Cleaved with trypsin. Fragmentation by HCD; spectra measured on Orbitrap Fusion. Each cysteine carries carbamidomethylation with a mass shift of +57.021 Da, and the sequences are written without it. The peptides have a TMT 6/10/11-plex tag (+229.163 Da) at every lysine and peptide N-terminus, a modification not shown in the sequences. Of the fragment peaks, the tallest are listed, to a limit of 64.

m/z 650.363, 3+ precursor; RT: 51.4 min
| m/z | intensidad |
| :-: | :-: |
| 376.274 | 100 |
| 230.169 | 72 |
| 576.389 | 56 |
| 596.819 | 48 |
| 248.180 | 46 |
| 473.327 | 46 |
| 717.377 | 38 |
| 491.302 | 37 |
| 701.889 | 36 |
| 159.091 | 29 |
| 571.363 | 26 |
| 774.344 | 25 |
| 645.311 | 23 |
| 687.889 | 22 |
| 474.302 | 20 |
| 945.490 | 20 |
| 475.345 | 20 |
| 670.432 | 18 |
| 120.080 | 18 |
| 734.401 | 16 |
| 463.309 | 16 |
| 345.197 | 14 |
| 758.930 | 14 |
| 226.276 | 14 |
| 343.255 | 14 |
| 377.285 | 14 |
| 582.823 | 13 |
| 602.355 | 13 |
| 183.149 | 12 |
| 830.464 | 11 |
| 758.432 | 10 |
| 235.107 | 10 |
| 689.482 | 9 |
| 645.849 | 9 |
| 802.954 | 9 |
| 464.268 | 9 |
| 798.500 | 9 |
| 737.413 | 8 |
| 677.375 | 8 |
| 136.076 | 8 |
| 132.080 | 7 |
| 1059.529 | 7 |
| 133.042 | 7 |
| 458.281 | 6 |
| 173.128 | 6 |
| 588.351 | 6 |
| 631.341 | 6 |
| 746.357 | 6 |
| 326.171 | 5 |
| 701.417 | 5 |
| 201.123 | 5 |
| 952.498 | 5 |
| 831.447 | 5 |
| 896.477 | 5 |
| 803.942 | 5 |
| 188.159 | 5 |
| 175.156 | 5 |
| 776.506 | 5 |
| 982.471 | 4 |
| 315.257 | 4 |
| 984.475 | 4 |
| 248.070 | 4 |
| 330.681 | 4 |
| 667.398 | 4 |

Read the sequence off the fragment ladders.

The uncharged mass of the precursor at m/z 650.363 (3+) is 1948.067 Da.

Starting from water plus a proton (19.018), the y series reads from the C-terminus:
y1 376.274: +357.256 = K(+229.16)
y2 475.345: +99.071 = V
y3 576.389: +101.044 = T
y4 689.482: +113.093 = L/I
y5 776.506: +87.024 = S
From the end of the y ladder to the whole peptide (MH+): 1172.57 = a gap (residues unknown)

The b series is read from the N-terminus and starts from a proton (1.007):
b1 343.255: +342.248 = L/I with the terminal +229.16
b2 474.302: +131.047 = M
b3 602.355: +128.053 = Q
b4 717.377: +115.022 = D
b5 830.464: +113.087 = L/I
b6 945.490: +115.026 = D
b7 1059.529: +114.039 = N

b 1059.529 plus y 776.506 differs from the neutral mass plus two protons by 114.05 = N

The peptide that matches is LMQDLDNNSITVK, with a calculated mass of 1948.071 Da. The masses do not tell L from I, so that choice is not read from the ladders.

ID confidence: very high
Fragment ions:
376.274,y1
475.345,y2
576.389,y3
689.482,y4
776.506,y5
343.255,b1
474.302,b2
602.355,b3
717.377,b4
830.464,b5
945.490,b6
1059.529,b7
315.257,a1
230.169,cleaved tag